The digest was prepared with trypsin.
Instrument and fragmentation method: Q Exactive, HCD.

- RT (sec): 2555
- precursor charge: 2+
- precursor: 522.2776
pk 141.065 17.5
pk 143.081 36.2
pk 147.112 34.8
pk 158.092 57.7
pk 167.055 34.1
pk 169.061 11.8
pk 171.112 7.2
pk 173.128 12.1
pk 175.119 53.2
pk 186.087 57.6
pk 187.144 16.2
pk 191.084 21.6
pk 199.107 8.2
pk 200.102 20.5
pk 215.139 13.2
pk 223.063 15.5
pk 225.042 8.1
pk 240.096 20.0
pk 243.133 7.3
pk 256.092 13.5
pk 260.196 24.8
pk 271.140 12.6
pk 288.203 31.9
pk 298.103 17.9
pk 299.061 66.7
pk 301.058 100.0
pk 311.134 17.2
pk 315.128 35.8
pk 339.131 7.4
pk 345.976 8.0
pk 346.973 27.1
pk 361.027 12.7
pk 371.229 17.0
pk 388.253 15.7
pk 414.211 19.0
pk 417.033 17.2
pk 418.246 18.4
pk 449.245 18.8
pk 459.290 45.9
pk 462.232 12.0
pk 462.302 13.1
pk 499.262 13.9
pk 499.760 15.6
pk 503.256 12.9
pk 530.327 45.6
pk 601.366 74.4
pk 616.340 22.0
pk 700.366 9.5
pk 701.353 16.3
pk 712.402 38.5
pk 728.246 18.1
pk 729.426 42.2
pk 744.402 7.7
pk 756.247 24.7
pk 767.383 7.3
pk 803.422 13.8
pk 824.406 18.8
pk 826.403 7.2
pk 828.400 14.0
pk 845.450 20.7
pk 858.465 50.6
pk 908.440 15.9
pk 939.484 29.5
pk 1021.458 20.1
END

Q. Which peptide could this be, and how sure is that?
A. NAEQAAAQLK
Probability correct: 99%
Other candidates: none in contention

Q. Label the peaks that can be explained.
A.
m/z 147.112: y1
m/z 158.092: a2
m/z 169.061: b2-NH3
m/z 186.087: b2
m/z 260.196: y2
m/z 271.140: QAA internal
m/z 298.103: b3-NH3
m/z 315.128: b3
m/z 371.229: y3-NH3
m/z 388.253: y3
m/z 459.290: y4
m/z 530.327: y5
m/z 601.366: y6
m/z 712.402: y7-NH3
m/z 729.426: y7
m/z 858.465: y8

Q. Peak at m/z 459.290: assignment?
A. That's y4 at m/z 459.290, in other words the last 4 residues (AQLK), charge 1+.

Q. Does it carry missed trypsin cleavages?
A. Zero missed sites.

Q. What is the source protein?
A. Kinectin 1 (Ktn1, A0A8I6A4W2), residues 480 to 489.

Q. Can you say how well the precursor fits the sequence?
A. Calc. m/z 522.2776, error -0.1 ppm.